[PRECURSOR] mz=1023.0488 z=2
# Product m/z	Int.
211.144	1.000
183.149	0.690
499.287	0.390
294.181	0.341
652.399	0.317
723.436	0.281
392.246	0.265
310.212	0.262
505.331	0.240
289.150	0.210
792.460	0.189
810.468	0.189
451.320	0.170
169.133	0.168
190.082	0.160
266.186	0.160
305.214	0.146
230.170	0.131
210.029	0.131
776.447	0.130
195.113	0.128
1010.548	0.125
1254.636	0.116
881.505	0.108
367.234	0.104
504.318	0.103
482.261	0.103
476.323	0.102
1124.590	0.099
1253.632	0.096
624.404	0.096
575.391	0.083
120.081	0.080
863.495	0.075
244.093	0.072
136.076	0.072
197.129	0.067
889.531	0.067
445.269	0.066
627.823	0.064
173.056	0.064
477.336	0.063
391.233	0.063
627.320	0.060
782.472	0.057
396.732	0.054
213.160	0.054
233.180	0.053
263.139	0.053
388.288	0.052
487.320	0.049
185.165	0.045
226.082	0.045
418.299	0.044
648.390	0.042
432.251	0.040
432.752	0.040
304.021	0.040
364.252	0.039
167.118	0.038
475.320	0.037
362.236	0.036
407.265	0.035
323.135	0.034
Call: [TMTpro]-SLFASAENEPPVPLVGN
Probability correct: 99%
PTMs: a TMTpro tag on the N-terminus
Monoisotopic mass: 2044.0802 Da
Intensity explained: 52%
Cleavages seen: 12 of 16
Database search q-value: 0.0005
Protein: Carbonic anhydrase 3 (Ca3, P14141)
Location: 227-243
Measured neutral mass: 2044.083 Da
Peptide ends: one end was not made by the enzyme
Order not shown by the fragments: P10-V12, P13-L14, G16-N17
Peak labels:
120.081 → imm. F
173.056 → y2-NH3
190.082 → y2
289.150 → y3
294.181 → int. PPV
305.214 → intact tag
310.212 → int. VPL
364.252 → a1
367.234 → int. PLVG
391.233 → int. PPVP
392.246 → b1
407.265 → int. PVPL
477.336 → a2
482.261 → y5-NH3
487.320 → b2-H2O
499.287 → y5
504.318 → int. PPVPL
505.331 → b2
624.404 → a3
652.399 → b3
723.436 → b4
782.472 → a5
792.460 → y8
810.468 → b5
863.495 → b6-H2O
881.505 → b6
1010.548 → b7
1124.590 → b8
1253.632 → b9
1254.636 → b9 iso1

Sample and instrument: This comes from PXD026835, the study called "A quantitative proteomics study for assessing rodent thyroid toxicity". Organism(s): Rattus norvegicus. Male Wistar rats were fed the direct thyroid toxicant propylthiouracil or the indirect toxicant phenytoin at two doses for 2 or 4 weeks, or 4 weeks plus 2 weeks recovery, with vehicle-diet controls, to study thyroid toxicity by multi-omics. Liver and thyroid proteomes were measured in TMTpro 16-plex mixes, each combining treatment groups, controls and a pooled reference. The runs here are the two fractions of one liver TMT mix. Sample conditions: strain: Wistar (RjHan:WI), male; material: liver; fraction: 1. The proteins were cleaved with trypsin. For these measurements the instrument was Q Exactive HF and fragmentation was done by HCD.